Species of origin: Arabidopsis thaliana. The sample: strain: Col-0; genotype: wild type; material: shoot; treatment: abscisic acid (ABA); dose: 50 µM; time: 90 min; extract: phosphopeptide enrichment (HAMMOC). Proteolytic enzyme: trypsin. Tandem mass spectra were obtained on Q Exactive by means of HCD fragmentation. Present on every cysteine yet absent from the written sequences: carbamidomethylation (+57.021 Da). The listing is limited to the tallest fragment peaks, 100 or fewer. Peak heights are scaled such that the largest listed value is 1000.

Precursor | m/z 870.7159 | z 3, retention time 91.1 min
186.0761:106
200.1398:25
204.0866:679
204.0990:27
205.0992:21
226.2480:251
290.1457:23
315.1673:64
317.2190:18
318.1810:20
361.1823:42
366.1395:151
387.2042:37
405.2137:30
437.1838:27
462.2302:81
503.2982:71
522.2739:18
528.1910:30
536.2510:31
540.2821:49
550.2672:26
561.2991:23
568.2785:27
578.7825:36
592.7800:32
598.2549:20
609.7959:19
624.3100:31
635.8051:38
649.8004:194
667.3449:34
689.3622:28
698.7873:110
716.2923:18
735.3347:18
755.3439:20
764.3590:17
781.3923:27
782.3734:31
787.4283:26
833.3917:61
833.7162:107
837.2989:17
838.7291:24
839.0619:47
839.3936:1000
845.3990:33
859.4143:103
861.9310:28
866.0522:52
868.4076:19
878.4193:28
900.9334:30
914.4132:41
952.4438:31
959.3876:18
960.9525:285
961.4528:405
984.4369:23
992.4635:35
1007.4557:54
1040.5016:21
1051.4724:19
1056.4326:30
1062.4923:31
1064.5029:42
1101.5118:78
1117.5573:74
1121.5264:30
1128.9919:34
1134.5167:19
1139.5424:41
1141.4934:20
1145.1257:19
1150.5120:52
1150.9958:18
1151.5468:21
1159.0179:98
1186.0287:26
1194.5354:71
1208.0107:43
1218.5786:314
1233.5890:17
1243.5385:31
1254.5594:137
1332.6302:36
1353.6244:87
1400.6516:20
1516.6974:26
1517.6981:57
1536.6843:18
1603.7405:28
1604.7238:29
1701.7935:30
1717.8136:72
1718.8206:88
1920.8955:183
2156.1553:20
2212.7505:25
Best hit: FGLSYVDFNN(HexNAc2Hex3)VTADR, 0.90
PTMs: an N-glycan of composition HexNAc2Hex3 on N10
Formula: C111H168N22O50
Mass error: -0.8 ppm
Residues whose order the peaks leave open: F1-G2, F8-N10, D14-R15
Assigned peaks:
204.0866 HexNAc oxonium
961.4528 Y1++ iso1
960.9525 Y1++
1920.8955 Y1
366.1395 HexHexNAc oxonium
186.0761 HexNAc-H2O oxonium
859.4143 Y0++
1718.8206 Y0 iso1
462.2302 y4
1717.8136 Y0
315.1673 internal NVT
540.2821 a5
361.1823 y3
387.2042 b4-H2O
667.3449 b6
1062.4923 Y2++
782.3734 b7
528.1910 Hex2HexNAc oxonium
405.2137 b4
568.2785 b5
550.2672 b5-H2O
561.2991 y5
290.1457 y2
205.0992 b2
1400.6516 y12
318.1810 b3
1051.4724 y9
764.3590 b7-H2O